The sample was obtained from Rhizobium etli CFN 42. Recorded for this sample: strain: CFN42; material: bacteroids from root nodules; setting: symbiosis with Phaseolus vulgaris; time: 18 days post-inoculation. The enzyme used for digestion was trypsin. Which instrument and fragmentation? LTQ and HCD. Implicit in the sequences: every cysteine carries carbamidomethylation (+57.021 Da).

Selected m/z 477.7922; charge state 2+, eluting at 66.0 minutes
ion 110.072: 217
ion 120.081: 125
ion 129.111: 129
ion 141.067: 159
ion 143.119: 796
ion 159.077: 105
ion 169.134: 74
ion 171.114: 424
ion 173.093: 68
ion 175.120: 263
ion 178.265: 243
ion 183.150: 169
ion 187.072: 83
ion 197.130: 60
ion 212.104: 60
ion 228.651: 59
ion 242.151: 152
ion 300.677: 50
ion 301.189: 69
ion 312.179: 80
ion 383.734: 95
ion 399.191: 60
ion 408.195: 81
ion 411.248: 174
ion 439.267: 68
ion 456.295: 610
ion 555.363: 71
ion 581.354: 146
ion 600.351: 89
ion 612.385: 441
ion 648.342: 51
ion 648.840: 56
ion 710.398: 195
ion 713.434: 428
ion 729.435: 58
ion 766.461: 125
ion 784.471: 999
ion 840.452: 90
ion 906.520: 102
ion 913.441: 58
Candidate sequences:
1. AVATGVPLAR 99%
Chemical formula: C42H75N13O12
Precursor error: +4.2 ppm
Share of listed intensity explained: 67%
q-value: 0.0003
Organism: Rhizobium etli
Stretches of unproven order: A1-V2, P7-A9
Identified fragments: 141.067: int TG-H2O; 143.119: a_2+; 159.077: int TG; 169.134: int VP-CO; 171.114: b_2+; 173.093: int AT; 175.120: y_1+; 197.130: int VP; 242.151: b_3+; 383.734: y_8-H2O++; 439.267: y_4-NH3+; 456.295: y_4+; 555.363: y_5+; 612.385: y_6+; 713.434: y_7+; 766.461: y_8-H2O+; 784.471: y_8+
Probable second peptide in the scan: ADPIGDHAHSPVEGIVHR [z=4] - 187.072: b_2+; 312.179: y_2+; 411.248: y_3+; 581.354: y_5+; 710.398: y_6+; 906.520: y_8+